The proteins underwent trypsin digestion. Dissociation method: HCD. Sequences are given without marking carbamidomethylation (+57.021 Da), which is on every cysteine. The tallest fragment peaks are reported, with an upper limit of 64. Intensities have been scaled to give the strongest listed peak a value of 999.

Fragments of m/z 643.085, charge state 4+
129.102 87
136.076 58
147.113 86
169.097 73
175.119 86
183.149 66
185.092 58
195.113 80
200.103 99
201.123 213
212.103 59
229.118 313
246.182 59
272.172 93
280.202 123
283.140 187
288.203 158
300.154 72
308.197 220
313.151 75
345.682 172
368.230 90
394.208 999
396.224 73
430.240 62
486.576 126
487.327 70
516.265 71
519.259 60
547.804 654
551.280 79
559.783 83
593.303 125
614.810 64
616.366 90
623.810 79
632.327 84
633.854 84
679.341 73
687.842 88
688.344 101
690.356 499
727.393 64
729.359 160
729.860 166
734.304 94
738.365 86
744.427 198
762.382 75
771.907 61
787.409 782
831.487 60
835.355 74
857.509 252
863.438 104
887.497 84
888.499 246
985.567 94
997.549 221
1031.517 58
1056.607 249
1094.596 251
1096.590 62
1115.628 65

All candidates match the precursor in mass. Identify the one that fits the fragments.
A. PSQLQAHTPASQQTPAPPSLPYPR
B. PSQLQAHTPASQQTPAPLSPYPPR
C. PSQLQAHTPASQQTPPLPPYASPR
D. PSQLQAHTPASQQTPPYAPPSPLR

C = PSQLQAHTPASQQTPPLPPYASPR. b and y ions matched: 15 for A, 15 for B, 21 for C and 15 for D.

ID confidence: 0.99
Explained peaks:
175.119  y1
272.172  y2
430.240  y4
593.303  y5
690.356  y6
345.682  y6^2
787.409  y7
394.208  y7^2
997.549  y9
1094.596  y10
547.804  y10^2
185.092  b2
313.151  b3
762.382  b7
863.438  b8
1031.517  b10
516.265  b10^2
559.783  b11^2
623.810  b12^2
687.842  b13^2
738.365  b14^2
614.810  b12-18^2
729.359  b14-18^2
729.860  b14-17^2
169.097  internal PA
195.113  internal PP
200.103  internal QA
308.197  internal PPL
136.076  Y immonium
688.344  b13^2 isotope